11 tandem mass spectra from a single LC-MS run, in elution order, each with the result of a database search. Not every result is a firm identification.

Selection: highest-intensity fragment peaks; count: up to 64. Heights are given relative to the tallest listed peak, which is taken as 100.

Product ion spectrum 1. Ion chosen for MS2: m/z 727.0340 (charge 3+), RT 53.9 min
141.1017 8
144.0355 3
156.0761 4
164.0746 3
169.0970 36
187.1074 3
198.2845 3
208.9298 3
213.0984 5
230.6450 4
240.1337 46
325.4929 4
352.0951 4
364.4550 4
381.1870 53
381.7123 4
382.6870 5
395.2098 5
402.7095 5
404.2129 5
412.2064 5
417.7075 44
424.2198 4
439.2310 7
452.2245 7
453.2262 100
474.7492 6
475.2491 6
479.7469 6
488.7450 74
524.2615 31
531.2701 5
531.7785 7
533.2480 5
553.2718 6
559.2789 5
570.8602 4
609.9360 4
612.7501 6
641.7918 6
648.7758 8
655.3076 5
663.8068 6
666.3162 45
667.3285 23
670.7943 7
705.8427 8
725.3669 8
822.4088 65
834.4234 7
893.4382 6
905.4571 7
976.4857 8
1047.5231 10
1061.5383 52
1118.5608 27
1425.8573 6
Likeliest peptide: HAK(+58.01)EAAPAAAAAPAAPATTAPAGH (0.70)
Annotated peaks:
ion	m/z
internal AP-CO	141.10
y1+	156.08
internal AP	169.10
y2+	213.10
internal AAP	240.13
y4+	381.19
b3+	395.21
y9-H2O++	402.71
b8++	417.71
y5+	452.22
b9++	453.23
b10-H2O++	479.75
b10++	488.75
b11++	524.26
y12++	531.27
y6+	553.27
b6+	666.32
y8+	725.37
y9+	822.41
b8+	834.42
y10+	893.44
b9+	905.46
b10+	976.49
b11+	1047.52
y12+	1061.54
b12+	1118.56

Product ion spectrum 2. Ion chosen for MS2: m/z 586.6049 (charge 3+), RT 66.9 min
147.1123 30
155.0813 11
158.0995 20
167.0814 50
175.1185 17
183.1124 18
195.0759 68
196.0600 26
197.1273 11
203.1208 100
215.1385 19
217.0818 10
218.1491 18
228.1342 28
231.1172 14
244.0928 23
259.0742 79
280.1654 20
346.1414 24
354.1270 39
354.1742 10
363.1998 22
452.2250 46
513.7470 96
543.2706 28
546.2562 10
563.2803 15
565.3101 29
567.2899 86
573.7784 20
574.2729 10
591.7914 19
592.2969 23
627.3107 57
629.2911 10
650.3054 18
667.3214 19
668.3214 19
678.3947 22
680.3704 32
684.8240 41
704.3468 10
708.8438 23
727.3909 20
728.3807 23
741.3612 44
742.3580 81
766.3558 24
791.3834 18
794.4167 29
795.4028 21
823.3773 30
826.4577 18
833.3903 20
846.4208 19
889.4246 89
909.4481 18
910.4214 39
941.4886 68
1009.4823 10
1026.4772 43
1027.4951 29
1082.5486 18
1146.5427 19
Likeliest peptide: EM(+15.99)LDAGVHFGH(+15.99)QTQR (0.70)
Annotated peaks:
ion	m/z
y1+	175.12
internal AGV	228.13
internal DAG	244.09
b2-H2O+	259.07
y8++	513.75
y9++	563.28
y10++	591.79
y10++ isotope	592.30
y11++	627.31
y5-H2O+	667.32
b7-CH4SO+	668.32
y12++	684.82
y13++	741.36
y6+	742.36
y7+	889.42
y8+	1026.48

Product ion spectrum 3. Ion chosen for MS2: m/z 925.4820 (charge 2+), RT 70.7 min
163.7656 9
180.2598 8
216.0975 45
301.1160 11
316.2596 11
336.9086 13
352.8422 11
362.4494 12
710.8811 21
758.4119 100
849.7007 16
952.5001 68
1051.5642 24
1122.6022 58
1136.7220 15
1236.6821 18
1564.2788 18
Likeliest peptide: TNVN(+0.98)GGAIAVGHPLGASGTR (0.90)
Formula: C77H128N26O27 | Calculated mass: 1848.9442 Da | Bond coverage: 6 of 19
Annotated peaks:
ion	m/z
b2+	216.10
internal N(+0.98)GGA	301.12
y16++	710.88
y8+	758.41
y10+	952.50
y11+	1051.56
y12+	1122.60

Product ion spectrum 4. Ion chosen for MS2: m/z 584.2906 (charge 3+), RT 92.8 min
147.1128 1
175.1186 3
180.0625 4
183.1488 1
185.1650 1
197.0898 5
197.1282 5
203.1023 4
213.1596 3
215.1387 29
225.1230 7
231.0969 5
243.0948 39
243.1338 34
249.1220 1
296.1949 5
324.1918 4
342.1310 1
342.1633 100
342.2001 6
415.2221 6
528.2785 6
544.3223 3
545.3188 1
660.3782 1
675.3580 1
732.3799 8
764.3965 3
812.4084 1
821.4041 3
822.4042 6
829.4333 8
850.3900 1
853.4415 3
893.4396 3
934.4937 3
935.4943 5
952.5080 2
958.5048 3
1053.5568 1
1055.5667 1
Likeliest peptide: IGVYTSGGDAPGMNAAIR with an M+1 precursor (0.90)
Formula: C74H120N22O25S | Calculated mass: 1748.8516 Da | Bond coverage: 6 of 17 | Source protein: ATP-dependent 6-phosphofructokinase (pfkA, A0A1Z3N4X1)
Annotated peaks:
ion	m/z
y1+	175.12
y8++	415.22
y5+	544.32
y6+	675.36
y7+	732.38
y8-NH3+	812.41
y8+	829.43
b9+	850.39

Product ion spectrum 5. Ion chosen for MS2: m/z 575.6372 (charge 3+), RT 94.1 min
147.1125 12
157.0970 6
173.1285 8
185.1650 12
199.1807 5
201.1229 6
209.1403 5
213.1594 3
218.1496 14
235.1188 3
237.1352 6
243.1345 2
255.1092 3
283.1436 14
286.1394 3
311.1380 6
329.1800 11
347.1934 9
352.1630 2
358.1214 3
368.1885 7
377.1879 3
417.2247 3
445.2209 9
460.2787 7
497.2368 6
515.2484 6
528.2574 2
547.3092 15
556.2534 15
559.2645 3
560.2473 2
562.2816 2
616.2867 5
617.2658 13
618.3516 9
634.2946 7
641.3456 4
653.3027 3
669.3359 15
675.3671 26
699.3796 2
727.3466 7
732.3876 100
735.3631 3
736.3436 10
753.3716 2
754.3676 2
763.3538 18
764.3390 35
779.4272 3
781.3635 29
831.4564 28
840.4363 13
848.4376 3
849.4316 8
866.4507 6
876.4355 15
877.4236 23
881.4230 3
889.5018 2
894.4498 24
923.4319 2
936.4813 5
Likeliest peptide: QPHVN(+0.98)GFLVGGASLEAK (0.95)
Formula: C77H121N21O24 | Calculated mass: 1723.8893 Da | Bond coverage: 11 of 16 | Source protein: Triosephosphate isomerase (tpiA, Q6MP18)
Annotated peaks:
ion	m/z
y1+	147.11
internal VG	157.10
internal LV-CO	185.17
y2-NH3+	201.12
internal HV-CO	209.14
internal LV	213.16
y2+	218.15
internal PH	235.12
internal HV	237.14
internal LE	243.13
y3-H2O+	329.18
y3+	347.19
internal HVN(+0.98)	352.16
b4-NH3+	445.22
y4+	460.28
y5+	547.31
b5-H2O+	559.26
b5-NH3+	560.25
b6-H2O+	616.29
b6-NH3+	617.27
y6+	618.35
b6+	634.29
internal PHVN(+0.98)GF	653.30
y7+	675.37
y8+	732.39
a7+	753.37
b7-H2O+	763.35
b7-NH3+	764.34
b7+	781.36
y9+	831.46
a8+	866.45
b8-H2O+	876.44
b8-NH3+	877.42
b8+	894.45

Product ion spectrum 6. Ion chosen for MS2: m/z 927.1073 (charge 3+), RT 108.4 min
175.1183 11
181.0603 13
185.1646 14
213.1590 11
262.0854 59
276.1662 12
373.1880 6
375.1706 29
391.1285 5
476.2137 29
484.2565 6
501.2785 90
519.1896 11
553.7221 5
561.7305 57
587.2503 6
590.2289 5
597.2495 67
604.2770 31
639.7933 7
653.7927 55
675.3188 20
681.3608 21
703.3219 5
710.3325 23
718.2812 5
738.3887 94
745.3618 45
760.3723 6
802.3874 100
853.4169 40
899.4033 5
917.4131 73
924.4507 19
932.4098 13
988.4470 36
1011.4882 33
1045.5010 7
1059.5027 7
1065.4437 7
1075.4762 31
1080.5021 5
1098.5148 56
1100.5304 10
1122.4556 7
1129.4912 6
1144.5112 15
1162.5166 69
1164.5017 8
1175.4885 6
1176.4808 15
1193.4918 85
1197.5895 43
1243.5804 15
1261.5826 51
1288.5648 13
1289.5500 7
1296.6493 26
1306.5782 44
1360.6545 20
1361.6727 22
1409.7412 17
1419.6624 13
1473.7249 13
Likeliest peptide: NMITGAAQM(+31.99)DGAILVVSSADGPM(+15.99)PQTR (0.45); NM(+31.99)ITGAAQMDGAILVVSSADGPM(+15.99)PQTR (0.35)
Too few site-determining ions to place the modification firmly.
Source protein: Elongation factor Tu (tuf, Q6MJ00)
Annotated peaks (first sequence):
ion	m/z
y1+	175.12
internal LV-CO	185.16
internal LV	213.16
y2+	276.17
y6++	373.19
y4-NH3+	484.26
y4+	501.28
y7-CH4SO+	738.39
y6+	745.36
y7+	802.39
y8-CH4SO+	853.42
y8-H2O+	899.40
y8+	917.41
y9-CH4SO+	924.45
y9+	988.45
y10-CH4SO+	1011.49
b10+	1065.44
y10+	1075.48
y11-CH4SO+	1098.51
b11+	1122.46
y11-H2O+	1144.51
y11+	1162.52
b12-H2O+	1175.49
b12+	1193.49
y12-CH4SO+	1197.59
y12-H2O+	1243.58
y12+	1261.58
b13-H2O+	1288.56
b13-NH3+	1289.55
y13-CH4SO+	1296.65
b13+	1306.58
y13+	1360.65
y14-CH4SO+	1409.74
b14+	1419.66
y14+	1473.72

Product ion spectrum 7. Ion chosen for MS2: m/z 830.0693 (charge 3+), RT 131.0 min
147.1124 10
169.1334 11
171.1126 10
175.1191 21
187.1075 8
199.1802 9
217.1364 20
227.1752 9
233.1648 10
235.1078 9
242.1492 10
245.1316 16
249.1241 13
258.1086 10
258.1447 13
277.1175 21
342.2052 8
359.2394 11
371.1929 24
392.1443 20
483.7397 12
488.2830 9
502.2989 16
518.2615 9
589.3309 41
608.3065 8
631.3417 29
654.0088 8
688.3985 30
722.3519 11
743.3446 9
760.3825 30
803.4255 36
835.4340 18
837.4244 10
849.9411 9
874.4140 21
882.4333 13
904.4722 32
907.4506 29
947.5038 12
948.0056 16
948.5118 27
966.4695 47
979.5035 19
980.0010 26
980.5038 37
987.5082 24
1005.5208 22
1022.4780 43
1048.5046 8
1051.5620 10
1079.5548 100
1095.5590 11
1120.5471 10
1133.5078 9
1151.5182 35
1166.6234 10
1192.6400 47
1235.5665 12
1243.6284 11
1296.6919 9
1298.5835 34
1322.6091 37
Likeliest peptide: LGAELFGYQSVSDDTTDVTEALR with an M+1 precursor (0.98)
Formula: C107H167N27O41 | Calculated mass: 2486.1813 Da | Bond coverage: 15 of 22 | Source protein: Uncharacterized protein (B9G79_16015, A0A1Z3NBW6)
Annotated peaks:
ion	m/z
b2+	171.11
y1+	175.12
b3+	242.15
internal GAE	258.11
y3+	359.24
b4+	371.19
y4+	488.28
y5+	589.33
b6+	631.34
y6+	688.40
y7+	803.43
y8+	904.47
y9-H2O+	987.51
y9+	1005.52
b10-H2O+	1048.50
y10+	1120.55
y11+	1235.57
y12+	1322.61

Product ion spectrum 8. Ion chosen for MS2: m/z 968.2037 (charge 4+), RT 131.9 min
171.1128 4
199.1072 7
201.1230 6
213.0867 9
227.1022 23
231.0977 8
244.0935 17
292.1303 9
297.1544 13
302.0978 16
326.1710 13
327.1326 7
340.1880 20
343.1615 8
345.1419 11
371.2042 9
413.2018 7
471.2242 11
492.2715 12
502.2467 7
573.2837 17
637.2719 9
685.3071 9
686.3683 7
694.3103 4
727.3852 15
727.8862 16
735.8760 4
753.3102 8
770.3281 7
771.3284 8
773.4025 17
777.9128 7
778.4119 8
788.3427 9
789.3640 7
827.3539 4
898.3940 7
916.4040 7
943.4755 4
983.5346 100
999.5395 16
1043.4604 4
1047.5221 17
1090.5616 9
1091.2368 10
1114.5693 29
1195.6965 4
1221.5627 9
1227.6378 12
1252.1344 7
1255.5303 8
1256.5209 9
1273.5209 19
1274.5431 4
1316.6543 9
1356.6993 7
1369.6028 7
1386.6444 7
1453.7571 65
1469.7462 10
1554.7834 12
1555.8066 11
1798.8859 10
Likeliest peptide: ETLSDNQGAGDQGLM(+15.99)FGYAVNETPELMPLSIAMSHK with an M+2 precursor (0.80); ETLSDNQGAGDQGLM(+15.99)FGYAVN(+0.98)ETPELMPLSIAMSHK with an M+1 precursor (0.05)
The 1 Da shift has two readings: isotope or deamidation.
Source protein: S-adenosylmethionine synthase (metK, Q6MPK2)
Annotated peaks (first sequence):
ion	m/z
internal GL	171.11
internal TP	199.11
internal LS	201.12
b2-H2O+	213.09
internal PE	227.10
b2+	231.10
internal DQ	244.09
internal GYA	292.13
b3-H2O+	326.17
internal NET-H2O	327.13
internal PEL	340.19
internal VNE	343.16
internal NET	345.14
y3+	371.20
b4-H2O+	413.20
internal PELM	471.22
y9++	492.27
y4+	502.25
y5+	573.28
y6+	686.37
y13++	727.39
y13++ isotope	727.89
b7-H2O+	770.33
b7-NH3+	771.33
y7+	773.40
y14++	777.91
y14++ isotope	778.41
b7+	788.34
b8-H2O+	827.35
b9-H2O+	898.39
b9+	916.40
y9+	983.53
y10+	1114.57
b13-H2O+	1255.53
b13-NH3+	1256.52
b13+	1273.52
y12+	1356.70
b14-NH3+	1369.60
y13+	1453.76
y14+	1554.78

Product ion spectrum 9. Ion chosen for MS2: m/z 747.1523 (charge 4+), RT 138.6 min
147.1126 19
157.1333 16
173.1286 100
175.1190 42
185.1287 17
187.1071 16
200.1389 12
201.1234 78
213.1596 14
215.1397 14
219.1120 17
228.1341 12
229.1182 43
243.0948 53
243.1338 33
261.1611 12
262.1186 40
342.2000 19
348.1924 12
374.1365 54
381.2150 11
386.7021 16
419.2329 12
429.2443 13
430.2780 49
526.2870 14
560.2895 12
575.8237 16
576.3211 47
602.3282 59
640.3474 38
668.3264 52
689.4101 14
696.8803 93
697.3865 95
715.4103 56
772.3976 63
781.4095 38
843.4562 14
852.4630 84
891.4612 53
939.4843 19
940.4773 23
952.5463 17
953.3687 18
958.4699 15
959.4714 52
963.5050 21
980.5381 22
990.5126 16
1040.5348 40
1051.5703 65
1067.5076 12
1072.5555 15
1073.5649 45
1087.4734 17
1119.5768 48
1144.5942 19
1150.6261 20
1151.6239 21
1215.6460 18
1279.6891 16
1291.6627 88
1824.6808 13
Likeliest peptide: VSNKFISDVEFNLVLEVAQHLGDGVVR with an M+1 precursor (0.98)
Formula: C134H214N36O41 | Calculated mass: 2983.5767 Da | Bond coverage: 17 of 26 | Source protein: ATP synthase subunit beta (atpD, Q6MGM7)
Annotated peaks:
ion	m/z
internal IS-CO	173.13
y1+	175.12
b2+	187.11
internal NL-CO	200.14
internal IS	201.12
internal LV	213.16
internal LE-CO	215.14
internal NL	228.13
internal VE	229.12
internal LE	243.13
internal FI	261.16
internal FN	262.12
internal FIS	348.19
b4+	429.24
y4+	430.28
y10++	526.29
b10++	560.29
y11++	575.82
b5+	576.32
y6+	602.33
y12++	640.35
b6+	689.41
y13++	696.88
y7-H2O+	697.39
y7+	715.41
y8+	852.46
b8+	891.46
y9-NH3+	963.51
y9+	980.54
b9+	990.51
y10+	1051.57
b10+	1119.58
y11+	1150.63
y11+ isotope	1151.62
y12+	1279.69

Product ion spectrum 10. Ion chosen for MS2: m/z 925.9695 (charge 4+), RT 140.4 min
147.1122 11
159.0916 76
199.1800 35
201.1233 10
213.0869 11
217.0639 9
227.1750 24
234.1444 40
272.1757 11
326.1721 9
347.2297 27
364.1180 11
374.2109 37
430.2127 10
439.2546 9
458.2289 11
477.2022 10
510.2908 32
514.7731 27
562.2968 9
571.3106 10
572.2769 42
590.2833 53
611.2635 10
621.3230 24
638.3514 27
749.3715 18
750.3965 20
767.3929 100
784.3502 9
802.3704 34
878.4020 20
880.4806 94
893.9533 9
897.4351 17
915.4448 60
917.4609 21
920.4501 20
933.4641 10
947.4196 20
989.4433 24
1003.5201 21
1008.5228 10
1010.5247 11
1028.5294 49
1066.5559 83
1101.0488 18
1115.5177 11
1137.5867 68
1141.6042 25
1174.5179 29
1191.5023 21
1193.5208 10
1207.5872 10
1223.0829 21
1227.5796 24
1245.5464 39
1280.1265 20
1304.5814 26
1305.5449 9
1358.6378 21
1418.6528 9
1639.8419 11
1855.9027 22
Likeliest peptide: LIM(+15.99)SEPDILLLDEPTNHLDAESVAWLEQYLSK with an M+2 precursor (0.99)
Formula: C166H260N38O55S | Calculated mass: 3697.8437 Da | Bond coverage: 18 of 31 | Source protein: Energy-dependent translational throttle protein EttA (ettA, A0A1Z3NA05)
Annotated peaks:
ion	m/z
y1+	147.11
imm. W	159.09
a2+	199.18
internal LS	201.12
internal PD	213.09
b2+	227.18
y2+	234.14
internal PDI	326.17
y3+	347.23
internal M(+15.99)SE	364.12
b3+	374.21
internal PDIL	439.25
internal IM(+15.99)SE	477.20
y4+	510.29
b5-H2O+	572.28
b5+	590.28
y5-NH3+	621.32
y5+	638.35
y6-H2O+	749.37
y6+	767.39
b7-H2O+	784.35
b7+	802.37
y7+	880.48
b8-H2O+	897.44
b8+	915.44
b9-H2O+	1010.52
b9+	1028.53
y8+	1066.56
y19++	1101.05
y9+	1137.59
b10+	1141.60
y21++	1223.08

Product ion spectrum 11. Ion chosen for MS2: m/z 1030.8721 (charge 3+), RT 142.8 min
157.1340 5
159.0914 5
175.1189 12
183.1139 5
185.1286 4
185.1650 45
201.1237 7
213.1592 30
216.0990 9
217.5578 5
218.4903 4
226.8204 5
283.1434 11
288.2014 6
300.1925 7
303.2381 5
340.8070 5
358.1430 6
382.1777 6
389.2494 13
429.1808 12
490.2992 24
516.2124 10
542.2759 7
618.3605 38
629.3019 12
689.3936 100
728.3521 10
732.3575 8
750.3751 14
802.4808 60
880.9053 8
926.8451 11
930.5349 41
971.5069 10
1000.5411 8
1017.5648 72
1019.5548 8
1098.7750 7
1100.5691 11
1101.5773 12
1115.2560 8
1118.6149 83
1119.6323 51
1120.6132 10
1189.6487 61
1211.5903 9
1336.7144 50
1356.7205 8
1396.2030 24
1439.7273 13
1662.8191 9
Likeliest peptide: VISPMEAITKIEDYYFATSQLAQTTLR with an M+1 precursor (0.99)
Formula: C139H221N33O44S | Calculated mass: 3088.5791 Da | Bond coverage: 16 of 26 | Source protein: Band 7 domain-containing protein (B9G79_07685, A0A1Z3N7P0)
Annotated peaks:
ion	m/z
internal AI-CO	157.13
y1+	175.12
internal IS-H2O	183.11
internal AI	185.13
a2+	185.17
internal IS	201.12
b2+	213.16
internal SQ	216.10
y2+	288.20
b3+	300.19
internal PME	358.14
internal YFA	382.18
y3+	389.25
internal PMEA	429.18
y4+	490.30
y5+	618.36
y6+	689.39
b7+	728.35
y7+	802.48
y8+	930.53
y9-NH3+	1000.54
y9+	1017.56
y10-NH3+	1101.58
y10+	1118.61
y11+	1189.65
y12+	1336.71
y14+	1662.82

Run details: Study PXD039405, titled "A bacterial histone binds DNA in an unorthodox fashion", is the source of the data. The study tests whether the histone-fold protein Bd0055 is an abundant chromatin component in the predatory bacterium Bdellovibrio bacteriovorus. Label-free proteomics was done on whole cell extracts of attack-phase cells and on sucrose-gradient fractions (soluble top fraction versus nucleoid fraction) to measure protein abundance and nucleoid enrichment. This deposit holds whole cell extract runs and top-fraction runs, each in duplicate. Experimental condition: organism: Bdellovibrio bacteriovorus; material: cells; extract: whole cell extract; method: Q Exactive, HCD, 120 min gradient. Digested with trypsin. Precursor fragmentation: HCD.